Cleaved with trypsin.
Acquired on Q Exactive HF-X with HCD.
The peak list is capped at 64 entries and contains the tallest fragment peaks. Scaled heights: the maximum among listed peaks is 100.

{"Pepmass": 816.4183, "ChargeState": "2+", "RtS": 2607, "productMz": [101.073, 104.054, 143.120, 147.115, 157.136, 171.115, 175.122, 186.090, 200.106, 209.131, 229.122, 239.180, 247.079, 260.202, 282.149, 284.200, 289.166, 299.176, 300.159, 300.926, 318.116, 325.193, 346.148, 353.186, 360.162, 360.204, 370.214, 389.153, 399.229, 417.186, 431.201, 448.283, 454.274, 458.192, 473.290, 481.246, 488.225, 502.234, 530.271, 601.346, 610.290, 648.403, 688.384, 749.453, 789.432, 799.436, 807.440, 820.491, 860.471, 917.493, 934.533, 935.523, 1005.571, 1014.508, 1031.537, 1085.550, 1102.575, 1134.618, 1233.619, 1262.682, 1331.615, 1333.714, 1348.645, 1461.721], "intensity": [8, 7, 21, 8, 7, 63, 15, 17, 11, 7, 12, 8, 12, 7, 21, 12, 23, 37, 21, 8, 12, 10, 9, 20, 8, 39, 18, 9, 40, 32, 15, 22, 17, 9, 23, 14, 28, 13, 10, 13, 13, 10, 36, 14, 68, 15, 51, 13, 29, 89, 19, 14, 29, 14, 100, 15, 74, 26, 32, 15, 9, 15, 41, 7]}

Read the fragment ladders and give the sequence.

The neutral mass calculated from the precursor m/z 816.4183 and charge 2+ is 1630.822 Da.

From a start of water plus a proton (19.018), the y ions read from the C-terminal end:
y1 175.122: +156.104 = R
y2 289.166: +114.044 = N
y3 360.204: +71.038 = A
y4 473.290: +113.086 = L/I
y5 601.346: +128.056 = Q
y6 688.384: +87.038 = S
y7 789.432: +101.048 = T
y8 860.471: +71.039 = A
y9 917.493: +57.022 = G
y10 1031.537: +114.044 = N
y11 1102.575: +71.038 = A
y12 1233.619: +131.044 = M
y13 1348.645: +115.026 = D
y14 1461.721: +113.076 = L/I
Gap from the last y ion to MH+: 170.11 = a gap (could be A + V, or G + L/I, in either order)

b ladder, starting at 1.007 for a proton, read from the N-terminus:
b2 171.115: +170.108 = a gap (could be A + V, or G + L/I, in either order)
b3 284.200: +113.085 = L/I
b4 399.229: +115.029 = D
b5 530.271: +131.042 = M

Partial sequence: <gap 170.108>LDMANGATSQLANR. Mass does not tell L from I, so L stands for either.

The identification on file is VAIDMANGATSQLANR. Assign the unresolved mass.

170.108 Da is VA, whose residues add up to 170.106.
Peptide mass: 1630.810 Da (calculated).

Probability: 0.90
Matched peaks: Q immonium at 101.073, M immonium at 104.054, a2 at 143.120, b2 at 171.115, y1 at 175.122, internal ID at 229.122, internal DM at 247.079, b3 at 284.200, y2 at 289.166, internal AID at 300.159, internal DMA at 318.116, internal IDM at 360.162, y3 at 360.204, b4 at 399.229, internal AIDM at 431.201, y4 at 473.290, b5 at 530.271, y5 at 601.346, y6 at 688.384, y7 at 789.432, y8 at 860.471, y9 at 917.493, y10-NH3 at 1014.508, y10 at 1031.537, y11-NH3 at 1085.550, y11 at 1102.575, y12 at 1233.619, y13-NH3 at 1331.615, y13 at 1348.645, y14 at 1461.721
Probable second peptide in the scan: QGLAQEANATSISTLK (2+), giving y1 at 147.115, b2 at 186.090, y2 at 260.202, b3 at 299.176, b4 at 370.214, y4 at 448.283, y6 at 648.403, y7 at 749.453, y8 at 820.491, y9 at 934.533, y10 at 1005.571, y11 at 1134.618, y12 at 1262.682, y13 at 1333.714